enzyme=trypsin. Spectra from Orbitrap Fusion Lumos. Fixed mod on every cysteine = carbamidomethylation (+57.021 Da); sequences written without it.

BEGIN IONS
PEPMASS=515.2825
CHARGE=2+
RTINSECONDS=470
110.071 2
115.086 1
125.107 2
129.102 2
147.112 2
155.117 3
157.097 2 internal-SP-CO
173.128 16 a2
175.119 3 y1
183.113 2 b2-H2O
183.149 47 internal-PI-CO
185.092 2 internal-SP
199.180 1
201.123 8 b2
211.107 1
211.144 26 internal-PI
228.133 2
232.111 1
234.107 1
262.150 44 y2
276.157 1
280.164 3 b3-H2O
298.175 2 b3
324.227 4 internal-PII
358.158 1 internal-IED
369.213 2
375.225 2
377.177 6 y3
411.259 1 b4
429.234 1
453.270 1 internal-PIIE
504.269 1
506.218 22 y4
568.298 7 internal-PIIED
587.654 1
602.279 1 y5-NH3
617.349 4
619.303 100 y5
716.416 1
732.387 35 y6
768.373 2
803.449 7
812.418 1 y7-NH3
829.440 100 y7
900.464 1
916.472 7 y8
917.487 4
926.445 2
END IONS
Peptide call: LSPIIEDSR
Reliability: 99%
Mods: none
Chemical formula: C44H76N12O16
Share of listed intensity explained: 90%
Bonds covered: 8 of 8
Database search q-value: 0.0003
Observed mass: 1028.550 Da